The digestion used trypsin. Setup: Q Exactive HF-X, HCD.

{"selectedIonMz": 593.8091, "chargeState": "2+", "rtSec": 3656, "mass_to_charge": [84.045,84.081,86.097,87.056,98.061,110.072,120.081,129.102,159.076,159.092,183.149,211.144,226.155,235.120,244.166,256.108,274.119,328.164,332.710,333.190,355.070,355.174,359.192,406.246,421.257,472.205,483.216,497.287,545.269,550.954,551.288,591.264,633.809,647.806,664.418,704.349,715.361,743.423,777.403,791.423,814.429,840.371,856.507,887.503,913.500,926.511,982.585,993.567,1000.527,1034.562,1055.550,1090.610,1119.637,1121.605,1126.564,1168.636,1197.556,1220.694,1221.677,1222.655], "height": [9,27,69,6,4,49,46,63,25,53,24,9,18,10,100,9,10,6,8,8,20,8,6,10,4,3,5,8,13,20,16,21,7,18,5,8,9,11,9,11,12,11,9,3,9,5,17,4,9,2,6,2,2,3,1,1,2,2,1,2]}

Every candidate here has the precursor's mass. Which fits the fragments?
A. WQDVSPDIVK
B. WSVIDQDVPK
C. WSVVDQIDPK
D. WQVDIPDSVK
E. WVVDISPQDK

Pick C, WSVVDQIDPK. Matched b and y ions by option: 1 for A, 5 for B, 7 for C, 1 for D and 1 for E.

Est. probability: 0.99
Identified fragments: immonium Q-NH3 at 84.045, immonium K-NH3 at 84.081, immonium L/I at 86.097, y1-H2O at 129.102, immonium W at 159.092, y2-H2O at 226.155, y2 at 244.166, b2-H2O at 256.108, b2 at 274.119, b3-H2O at 355.174, y3 at 359.192, int. DQID at 472.205, y6 at 715.361, y7 at 814.429, y8 at 913.500, y9 at 1000.527